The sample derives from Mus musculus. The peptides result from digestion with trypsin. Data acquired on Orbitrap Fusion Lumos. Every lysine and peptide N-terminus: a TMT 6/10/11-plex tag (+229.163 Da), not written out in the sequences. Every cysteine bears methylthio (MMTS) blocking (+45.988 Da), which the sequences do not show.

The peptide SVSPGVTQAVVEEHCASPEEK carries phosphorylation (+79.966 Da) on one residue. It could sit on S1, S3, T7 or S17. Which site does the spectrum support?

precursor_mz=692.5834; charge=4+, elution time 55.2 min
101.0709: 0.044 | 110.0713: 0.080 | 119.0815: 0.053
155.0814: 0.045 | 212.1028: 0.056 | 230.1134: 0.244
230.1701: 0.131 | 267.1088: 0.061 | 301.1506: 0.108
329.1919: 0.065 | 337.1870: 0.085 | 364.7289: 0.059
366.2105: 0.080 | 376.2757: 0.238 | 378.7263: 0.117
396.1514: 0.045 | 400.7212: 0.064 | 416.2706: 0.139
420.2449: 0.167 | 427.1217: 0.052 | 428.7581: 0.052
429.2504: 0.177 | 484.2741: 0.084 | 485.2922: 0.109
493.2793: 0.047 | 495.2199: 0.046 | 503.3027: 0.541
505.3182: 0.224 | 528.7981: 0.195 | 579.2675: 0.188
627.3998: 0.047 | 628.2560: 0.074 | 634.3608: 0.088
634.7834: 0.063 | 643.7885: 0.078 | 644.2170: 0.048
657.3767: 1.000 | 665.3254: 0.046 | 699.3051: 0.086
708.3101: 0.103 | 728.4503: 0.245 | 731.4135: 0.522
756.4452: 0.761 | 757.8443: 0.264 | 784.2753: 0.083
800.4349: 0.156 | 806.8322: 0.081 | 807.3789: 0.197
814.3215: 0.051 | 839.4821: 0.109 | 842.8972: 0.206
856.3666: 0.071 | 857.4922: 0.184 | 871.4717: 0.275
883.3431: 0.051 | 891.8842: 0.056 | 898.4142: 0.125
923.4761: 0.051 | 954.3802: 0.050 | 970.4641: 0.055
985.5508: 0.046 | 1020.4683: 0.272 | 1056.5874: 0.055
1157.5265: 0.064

The ion evidence from y11^2 at 806.8322, b7 at 857.4922 and y5 at 898.4142 matches a modified S17 and not a modification on T7. Checked against b3 at 503.3027, b5 at 657.3767 and b6 at 756.4452: S17 fits, no fit for S3. There is a fit between b3 at 503.3027, b5 at 657.3767 and b6 at 756.4452 and S17, and none between b3 at 503.3027, b5 at 657.3767 and b6 at 756.4452 and S1. The modified residue is S17: SVSPGVTQAVVEEHCAS(ph)PEEK.

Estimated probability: 0.99
Annotation: {"657.38": "b5", "756.45": "b6", "503.30": "b3", "731.41": "y4", "871.47": "y6-H3PO4", "1020.47": "y7-H3PO4", "757.84": "y11-H3PO4^2", "728.45": "a6", "230.11": "internal-TQ", "376.28": "y1", "505.32": "y2", "842.90": "y13-H3PO4^2", "807.38": "y12-H3PO4^2", "579.27": "y8-H3PO4^2", "857.49": "b7", "800.43": "y5-H3PO4", "416.27": "b2", "230.17": "whole tag", "898.41": "y5", "839.48": "b7-H2O", "485.29": "b3-H2O", "301.15": "internal-TQA", "708.31": "y10-H3PO4^2", "634.36": "y3", "806.83": "y11^2", "110.07": "imm. H", "366.21": "y4^2", "643.79": "y9-H3PO4^2", "628.26": "y8^2", "856.37": "y12^2", "1157.53": "y8-H3PO4", "400.72": "y5-H3PO4^2", "267.11": "internal-EH", "212.10": "internal-TQ-H2O", "891.88": "y13^2", "1056.59": "b9", "985.55": "b8", "495.22": "internal-VEEH", "396.15": "internal-EEH", "155.08": "internal-PG", "101.07": "imm. Q"}